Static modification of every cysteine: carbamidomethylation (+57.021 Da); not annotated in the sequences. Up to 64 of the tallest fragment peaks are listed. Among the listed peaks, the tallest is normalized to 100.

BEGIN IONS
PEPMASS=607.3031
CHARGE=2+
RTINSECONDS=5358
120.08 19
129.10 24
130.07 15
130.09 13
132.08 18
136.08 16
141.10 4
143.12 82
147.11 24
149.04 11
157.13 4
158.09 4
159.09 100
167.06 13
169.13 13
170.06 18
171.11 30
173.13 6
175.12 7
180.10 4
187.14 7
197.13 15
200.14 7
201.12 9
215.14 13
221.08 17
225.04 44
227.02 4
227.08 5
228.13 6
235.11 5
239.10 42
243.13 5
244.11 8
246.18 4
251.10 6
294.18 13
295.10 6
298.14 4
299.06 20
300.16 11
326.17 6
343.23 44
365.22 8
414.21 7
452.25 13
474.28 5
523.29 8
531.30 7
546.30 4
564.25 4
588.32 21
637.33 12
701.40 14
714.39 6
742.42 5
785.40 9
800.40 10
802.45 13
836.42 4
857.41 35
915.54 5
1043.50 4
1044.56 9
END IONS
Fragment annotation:
147.11 → y1
294.18 → y2
365.22 → y3
452.25 → y4
523.29 → y5
637.33 → y6
800.40 → y7
857.41 → y8
1043.50 → y9
171.11 → b2
414.21 → b4
129.10 → y1-H2O
130.09 → y1-NH3
143.12 → a2
244.11 → internal WG
120.08 → immonium F
136.08 → immonium Y
159.09 → immonium W
First choice: GLWGYNASAFK
Estimated confidence: 99%
Runners-up: none
Mods: none
Calculated mass: 1212.5928 Da
Bond coverage: 9 of 10
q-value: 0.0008
Neutral mass: 1212.592 Da

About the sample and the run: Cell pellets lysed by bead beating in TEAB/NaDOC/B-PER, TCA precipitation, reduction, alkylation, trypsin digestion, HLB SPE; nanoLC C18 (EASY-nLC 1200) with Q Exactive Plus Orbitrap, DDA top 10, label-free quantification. Sample details: organism: Clostridium kluyveri-dominated enrichment culture; material: cell pellet; medium: mineral medium. Enzyme: trypsin. The data were collected using HCD fragmentation.